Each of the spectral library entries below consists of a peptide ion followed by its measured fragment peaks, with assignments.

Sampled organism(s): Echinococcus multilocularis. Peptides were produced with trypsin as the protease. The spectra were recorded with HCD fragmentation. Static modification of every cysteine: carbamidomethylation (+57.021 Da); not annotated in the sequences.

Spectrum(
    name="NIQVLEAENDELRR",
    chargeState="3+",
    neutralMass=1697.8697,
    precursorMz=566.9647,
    mz_array=[120.081,129.103,136.076,141.102,147.112,155.118,171.149,175.119,182.129,183.113,185.165,191.119,193.097,199.180,200.139,210.124,213.160,215.139,227.175,228.135,242.149,243.134,287.176,288.203,302.625,302.668,322.138,324.191,326.245,351.201,356.193,375.134,401.712,425.211,444.291,456.256,485.583,501.752,556.326,557.768,573.345,622.817,636.315,650.329,671.343,672.350,688.387,707.347,718.860,727.375,727.865,736.378,751.341,759.430,785.383,797.912,806.411,864.423,905.478,913.471,914.437,985.463,1114.508,1227.563],
    intensity_array=[17.6,9.1,13.4,10.6,3.0,19.4,5.5,30.1,6.8,27.7,8.7,4.4,6.5,15.5,100.0,5.1,5.5,5.7,15.4,22.9,5.1,6.5,7.0,4.4,6.3,9.2,3.3,5.1,5.1,2.9,7.6,2.9,7.9,3.6,4.5,3.5,3.7,18.2,5.6,3.1,9.5,29.2,3.5,3.0,3.9,32.6,2.9,16.3,4.8,12.2,30.8,35.6,5.0,5.1,4.1,19.5,9.2,3.0,11.5,3.9,4.3,7.6,4.8,3.3],
    ion=["","","","","","","","y1+","","","VL-CO internal","","","","a2+","b2-H2O+","VL internal","LE-CO internal","","b2+","IQ internal","LE internal","y4++","","","","","","","","b3+","","y6++","","","","","y8++","y4-NH3+","y9-NH3++","y4+","y10++","","","y5-NH3+","y11++","","","","y12-H2O++","y12-NH3++","y12++","","","y6-NH3+","","","","","","y7-NH3+","y8-NH3+","y9-NH3+",""]
)
Confidence in the match: 99%

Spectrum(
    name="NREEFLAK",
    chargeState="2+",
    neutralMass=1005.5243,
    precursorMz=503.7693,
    mz_array=[70.066,72.082,84.045,84.081,86.092,86.097,87.056,88.039,101.071,102.055,104.053,110.072,115.087,120.081,129.102,130.050,130.087,136.076,143.082,143.118,147.077,147.113,158.092,159.077,169.097,173.128,175.119,185.165,187.071,200.140,201.124,204.096,214.119,217.137,218.150,288.203,299.138,302.629,302.673,343.211,378.196,388.181,400.195,406.193,472.249,477.266,529.237,648.303,676.305,717.363,718.362,740.690,744.365,745.366,761.397,762.382,789.387,792.415,793.338,832.438,859.425,860.421,863.449,906.419],
    intensity_array=[18.6,51.7,18.4,56.5,6.2,100.0,5.9,4.4,11.3,7.1,11.3,15.7,54.8,32.1,75.1,13.1,54.2,13.4,51.2,5.3,16.2,73.2,5.1,5.8,5.4,4.7,19.2,20.0,5.0,8.1,10.1,4.4,5.6,8.3,41.5,24.2,4.5,17.6,13.7,5.5,5.2,6.2,4.8,6.0,6.0,5.3,30.4,4.4,59.5,6.4,11.1,5.9,5.0,6.9,26.9,5.7,35.1,8.3,6.0,17.5,8.3,16.7,11.6,6.1],
    ion=["","","imm. E-H2O","imm. K-NH3","","imm. L/I","a1+","","","imm. E","","","","imm. F","y1-H2O+","","y1-NH3+","","","","","y1+","","","","","","","","y2-H2O+","y2-NH3+","","","","y2+","","","","","","","","b3+","","","","b4+","","b5+","","","","","","a6+","","b6+","","","","","b7+","",""]
)
Confidence in the match: 99%

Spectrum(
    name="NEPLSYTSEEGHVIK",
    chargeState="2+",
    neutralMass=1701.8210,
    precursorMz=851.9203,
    mz_array=[120.081,129.102,130.086,136.076,147.113,175.119,181.061,183.149,199.072,211.144,216.098,216.685,217.135,223.156,226.083,244.093,245.129,246.181,251.150,260.197,274.122,280.166,283.144,298.176,302.651,324.122,341.146,363.189,373.187,388.256,405.217,414.235,422.239,496.327,553.349,639.272,640.332,666.361,682.385,701.390,730.377,740.320,810.336,834.409,842.924,843.409,891.351,898.461,903.379,990.419,999.512,1101.483,1103.490,1142.542,1162.579,1197.449,1200.560,1249.607,1271.574,1326.496,1362.693,1457.530,1459.752,1460.728],
    intensity_array=[23.5,76.0,37.5,28.4,68.1,33.5,13.1,100.0,18.4,55.4,53.4,26.5,17.0,47.8,28.1,36.7,17.3,19.5,55.0,18.9,12.4,23.9,37.4,43.8,20.0,11.8,37.6,13.2,62.3,13.4,13.3,14.8,12.0,12.8,19.7,13.0,77.7,66.4,16.3,13.9,41.8,15.8,12.1,18.4,25.6,15.8,12.0,42.3,12.5,18.4,60.9,14.0,14.0,21.8,39.2,12.1,13.0,75.0,25.4,19.7,13.5,13.7,29.1,13.4],
    ion=["","y1-H2O+","y1-NH3+","imm. Y","y1+","","","","","","a2+","","","","b2-H2O+","b2+","","","","y2+","","PLS-H2O internal","","PLS internal","","b3-NH3+","b3+","","","","","","","y4+","y5+","","","","y6+","","y13++","","","","","precursor-NH3++","","y8+","","","y9+","","","","y10+","","","y11+","","","y12+","","y13+",""]
)
Confidence in the match: 99%